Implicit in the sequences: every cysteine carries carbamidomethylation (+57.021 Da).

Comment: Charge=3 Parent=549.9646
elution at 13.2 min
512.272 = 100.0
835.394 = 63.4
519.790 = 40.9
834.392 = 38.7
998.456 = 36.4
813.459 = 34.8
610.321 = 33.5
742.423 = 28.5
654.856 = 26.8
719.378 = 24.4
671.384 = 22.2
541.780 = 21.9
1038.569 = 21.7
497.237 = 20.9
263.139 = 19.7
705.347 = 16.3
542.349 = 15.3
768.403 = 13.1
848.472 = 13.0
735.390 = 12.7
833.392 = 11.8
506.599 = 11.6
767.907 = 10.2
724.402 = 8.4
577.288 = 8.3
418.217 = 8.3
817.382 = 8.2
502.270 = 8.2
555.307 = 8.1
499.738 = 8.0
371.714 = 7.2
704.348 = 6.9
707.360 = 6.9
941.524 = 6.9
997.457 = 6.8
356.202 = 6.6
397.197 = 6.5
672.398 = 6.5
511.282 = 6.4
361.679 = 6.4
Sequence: LPEGAAAPQAAEARPAK (high)
Modified residues: none | Elemental formula: C71H118N22O23 | Precursor error: -1.2 ppm | Bonds covered: 10 of 16 | Protein's organism: Myxococcus xanthus | Observed mass: 1646.872 Da
Assignments: 542.35 = y5; 671.38 = y6; 742.42 = y7; 371.71 = y7++; 813.46 = y8; 941.52 = y9; 1038.57 = y10; 519.79 = y10++; 555.31 = y11++; 654.86 = y14++; 719.38 = y15++; 767.91 = y16++; 512.27 = y16+++; 610.32 = b7; 724.40 = y7-H2O; 511.28 = y10-NH3++; 497.24 = PQAAE internal; 768.40 = y16++ M+1

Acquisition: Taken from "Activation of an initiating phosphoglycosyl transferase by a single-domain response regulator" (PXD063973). The origin of the sample is Myxococcus xanthus DK 1622. Conditions of this sample: strain: DK1622 background; material: cells. The protein sample was treated with trypsin for digestion. Fragmentation was carried out by HCD, with Orbitrap Exploris 480 as the instrument.